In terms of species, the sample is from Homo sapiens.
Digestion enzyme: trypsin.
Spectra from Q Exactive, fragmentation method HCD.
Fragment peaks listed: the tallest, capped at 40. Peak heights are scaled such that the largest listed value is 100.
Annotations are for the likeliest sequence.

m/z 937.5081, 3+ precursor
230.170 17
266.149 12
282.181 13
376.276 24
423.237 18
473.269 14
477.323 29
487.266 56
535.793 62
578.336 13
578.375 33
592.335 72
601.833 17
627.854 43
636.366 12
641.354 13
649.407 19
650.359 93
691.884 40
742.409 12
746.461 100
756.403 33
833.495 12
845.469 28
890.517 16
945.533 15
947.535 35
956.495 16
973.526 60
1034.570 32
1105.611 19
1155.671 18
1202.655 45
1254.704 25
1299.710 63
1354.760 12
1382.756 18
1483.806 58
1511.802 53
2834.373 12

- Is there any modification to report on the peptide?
  Yes - a TMT 6/10/11-plex tag on the N-terminus and a TMT 6/10/11-plex tag on K24.

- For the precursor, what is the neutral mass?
  2809.502 Da. Working: subtract the proton mass 1.00728 from the m/z, then multiply by 3.

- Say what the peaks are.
  y1 +K[TMT6plex] = 376.276, y2 +T = 477.323, y3 +T = 578.375, y4 +A = 649.407, y5 +P = 746.461, y6 +S = 833.495, y7 +G = 890.517, y8 +G = 947.535, y9 +S = 1034.570, y10 +A = 1105.611, y11 +P = 1202.655, y11++ = 601.833, y12 +P = 1299.710, y12++ = 650.359, b6 = 845.469, b6++ = 423.237, b7 +Q = 973.526, b7++ = 487.266, b8++ +P = 535.793, b9++ +L = 592.335, b10 +A = 1254.704, b10++ = 627.854, b11 +Q = 1382.756, b11++ = 691.884, b12 +E = 1511.802, b12++ = 756.403, y12-H2O++ = 641.354, b7-NH3 = 956.495, a7 = 945.533, a11 = 1354.760, a12 = 1483.806, int. PPA = 266.149, int. PLA = 282.181, whole tag = 230.170

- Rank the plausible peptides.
  [TMT6plex]-RATASEQPLAQEPPASGGSPATTK[TMT6plex], confident, 99%

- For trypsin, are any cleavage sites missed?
  1, located after R1.